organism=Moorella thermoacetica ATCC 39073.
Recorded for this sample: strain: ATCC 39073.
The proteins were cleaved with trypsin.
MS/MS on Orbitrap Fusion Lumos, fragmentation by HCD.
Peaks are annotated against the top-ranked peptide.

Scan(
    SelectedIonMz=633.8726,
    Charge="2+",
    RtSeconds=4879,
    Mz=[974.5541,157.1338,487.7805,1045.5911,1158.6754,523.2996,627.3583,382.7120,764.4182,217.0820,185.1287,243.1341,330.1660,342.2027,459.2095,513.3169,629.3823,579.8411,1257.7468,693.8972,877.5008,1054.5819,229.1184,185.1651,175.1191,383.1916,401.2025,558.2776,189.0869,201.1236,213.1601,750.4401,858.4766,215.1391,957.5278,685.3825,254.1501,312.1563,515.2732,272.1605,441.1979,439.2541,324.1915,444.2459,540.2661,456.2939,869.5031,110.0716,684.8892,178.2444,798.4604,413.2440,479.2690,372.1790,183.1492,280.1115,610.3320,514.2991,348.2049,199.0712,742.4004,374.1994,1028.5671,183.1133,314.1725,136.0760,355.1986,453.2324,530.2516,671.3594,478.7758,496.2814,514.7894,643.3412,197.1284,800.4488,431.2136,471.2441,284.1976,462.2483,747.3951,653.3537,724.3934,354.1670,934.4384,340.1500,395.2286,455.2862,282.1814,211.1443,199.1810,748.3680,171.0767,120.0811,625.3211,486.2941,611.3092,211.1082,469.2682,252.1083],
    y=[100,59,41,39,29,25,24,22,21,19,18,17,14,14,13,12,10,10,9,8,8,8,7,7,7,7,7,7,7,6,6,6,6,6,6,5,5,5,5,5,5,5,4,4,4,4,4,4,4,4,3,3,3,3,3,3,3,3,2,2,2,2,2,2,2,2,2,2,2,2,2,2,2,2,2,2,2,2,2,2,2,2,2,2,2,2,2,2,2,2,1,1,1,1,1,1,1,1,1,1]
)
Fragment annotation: y1 at 175.1191, y4 at 515.2732, y6 at 685.3825, y7 at 798.4604, y8 at 869.5031, y10 at 1054.5819, b2 at 213.1601, a2 at 185.1651
Possible identities:
1. IVGQALGIPWGR, 90%
Modified residues: none
Formula: C59H95N17O14
Bond coverage: 6 of 11
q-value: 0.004
Observed mass: 1265.731 Da
Apparently also in the isolation window: AISELEVLAPLHNGPALR (3+, m/z 634.03): b2 at 185.1287, b3 at 272.1605, b4 at 401.2025, y4 at 456.2939, y5 at 513.3169, y6 at 627.3583, b7 at 742.4004, y7 at 764.4182, y8 at 877.5008, y9 at 974.5541, y10 at 1045.5911, y11 at 1158.6754, y12 at 1257.7468